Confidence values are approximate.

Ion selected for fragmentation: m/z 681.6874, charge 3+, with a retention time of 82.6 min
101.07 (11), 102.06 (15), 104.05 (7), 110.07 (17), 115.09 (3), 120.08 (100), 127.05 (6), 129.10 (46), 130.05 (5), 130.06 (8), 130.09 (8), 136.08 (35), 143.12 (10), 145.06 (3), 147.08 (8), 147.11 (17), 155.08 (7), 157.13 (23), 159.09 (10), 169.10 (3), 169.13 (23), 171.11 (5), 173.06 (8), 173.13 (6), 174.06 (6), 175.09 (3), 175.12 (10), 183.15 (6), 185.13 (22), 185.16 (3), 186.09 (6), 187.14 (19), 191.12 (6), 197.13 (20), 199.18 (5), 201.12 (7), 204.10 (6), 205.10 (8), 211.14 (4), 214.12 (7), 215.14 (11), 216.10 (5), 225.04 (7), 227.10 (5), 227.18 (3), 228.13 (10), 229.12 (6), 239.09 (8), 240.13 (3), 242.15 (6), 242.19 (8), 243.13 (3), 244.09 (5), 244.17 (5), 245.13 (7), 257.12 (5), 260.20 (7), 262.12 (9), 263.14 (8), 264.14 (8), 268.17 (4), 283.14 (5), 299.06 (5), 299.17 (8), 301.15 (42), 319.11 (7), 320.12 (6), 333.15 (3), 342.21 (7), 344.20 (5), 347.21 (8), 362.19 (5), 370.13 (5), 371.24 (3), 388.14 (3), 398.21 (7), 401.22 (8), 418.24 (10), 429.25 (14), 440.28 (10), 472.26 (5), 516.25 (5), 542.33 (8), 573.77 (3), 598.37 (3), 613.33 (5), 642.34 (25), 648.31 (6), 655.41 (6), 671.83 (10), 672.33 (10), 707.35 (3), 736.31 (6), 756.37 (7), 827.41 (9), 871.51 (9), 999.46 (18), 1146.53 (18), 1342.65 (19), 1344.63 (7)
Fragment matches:
147.11  y1 +K
398.21  y4 +GGH
642.34  y6 +PF
756.37  y7 +N
827.41  y8 +A
999.46  y10 +GD
1146.53  y11 +F
573.77  y11++
1342.65  y13 +PV
671.83  y13++
707.35  y14++ +A
185.13  b2 +LA
129.10  y1-H2O
130.09  y1-NH3
157.13  a2
228.13  int GGI
240.13  int AAP
242.15  int GIA
244.09  int GDA
262.12  int FGG
268.17  int APV
299.17  int GGIA
320.12  int FGD
333.15  int AFGG
344.20  int PVF
401.22  int PVFG
516.25  int PVFGD
110.07  imm H
120.08  imm F
672.33  y13++ isotope
Peptide: LAFGGIAAPVFGDANPFGGHK
Est. probability: 99%
Modifications: none; Chemical formula: C96H139N25O25; Theoretical neutral mass: 2042.0374 Da; Mass error: +1.5 ppm; Backbone bonds with an ion: 10 of 20; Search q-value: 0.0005; Protein: E3 SUMO-protein ligase RanBP2 (Nup358, A0A0B4K7J2); Protein positions: 2350-2370; Taxon: Drosophila melanogaster; Neutral mass: 2042.040 Da

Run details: Taxon: Drosophila melanogaster. The digest was prepared with trypsin. Which instrument and fragmentation? Q Exactive and HCD.